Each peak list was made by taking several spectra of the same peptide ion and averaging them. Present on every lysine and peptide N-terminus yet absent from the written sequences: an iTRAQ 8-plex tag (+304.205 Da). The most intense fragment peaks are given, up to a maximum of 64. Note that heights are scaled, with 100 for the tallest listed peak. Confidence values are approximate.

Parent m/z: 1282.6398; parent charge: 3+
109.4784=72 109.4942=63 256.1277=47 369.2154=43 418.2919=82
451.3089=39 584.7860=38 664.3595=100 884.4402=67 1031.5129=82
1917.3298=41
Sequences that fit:
- LMDYGFHGPTMSWPVPGTLMIEPTESESK | low
Explained peaks:
y_1: 451.3089
b_1: 418.2919
b_3: 664.3595
b_5: 884.4402
b_6: 1031.5129
b_7^2+: 584.7860
GPT internal: 256.1277
PGTL internal: 369.2154

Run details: Sampled organism(s): Arabidopsis thaliana. MS/MS fragmentation: HCD.